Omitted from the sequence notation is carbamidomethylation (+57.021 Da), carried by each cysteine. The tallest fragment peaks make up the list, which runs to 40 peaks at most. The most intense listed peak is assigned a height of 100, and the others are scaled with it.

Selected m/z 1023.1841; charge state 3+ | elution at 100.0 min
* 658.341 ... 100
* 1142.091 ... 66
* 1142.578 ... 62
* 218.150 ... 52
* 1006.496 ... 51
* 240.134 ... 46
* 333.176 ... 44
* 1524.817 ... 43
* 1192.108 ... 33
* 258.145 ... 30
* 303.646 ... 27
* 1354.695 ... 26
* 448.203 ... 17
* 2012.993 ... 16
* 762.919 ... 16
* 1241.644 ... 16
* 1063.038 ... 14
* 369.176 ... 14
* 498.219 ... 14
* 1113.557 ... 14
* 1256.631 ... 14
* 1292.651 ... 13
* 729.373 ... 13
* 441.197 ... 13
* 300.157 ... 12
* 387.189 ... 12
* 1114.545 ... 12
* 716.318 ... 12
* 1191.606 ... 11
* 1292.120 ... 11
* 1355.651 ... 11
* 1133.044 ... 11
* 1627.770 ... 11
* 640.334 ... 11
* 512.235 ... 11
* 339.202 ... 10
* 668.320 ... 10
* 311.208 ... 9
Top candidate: GISVEAEVGTIGGEEDGIIGRGELAPIDDAK, highly likely
Mods: none
Chemical formula: C130H215N35O50
Cleavages seen: 11 of 30
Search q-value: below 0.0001
Stretches of unproven order: G1-S3, V4-E7, V8-T10, G12-D16, G17-I19, G20-L24, P26-I27, A30-K31
Peak annotations:
y2+ 218.150
y3+ 333.176
y4+ 448.203
y6+ 658.341
y7+ 729.373
y12+ 1241.644
y15+ 1524.817
y15++ 762.919
y20++ 1006.496
y21++ 1063.038
y24++ 1191.606
b3+ 258.145
y6-H2O+ 640.334
b3-H2O+ 240.134
b4-H2O+ 339.202
b7-H2O+ 668.320
int(SVEA) 387.189
int(PIDD) 441.197
int(PIDDA) 512.235

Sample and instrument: Sample origin: Streptococcus mutans serotype C. Recorded for this sample: material: cytoplasmic membrane; medium: Terleckyj defined medium; genotype: sfp deletion. The digesting enzyme was trypsin. Spectra were acquired on Q Exactive HF.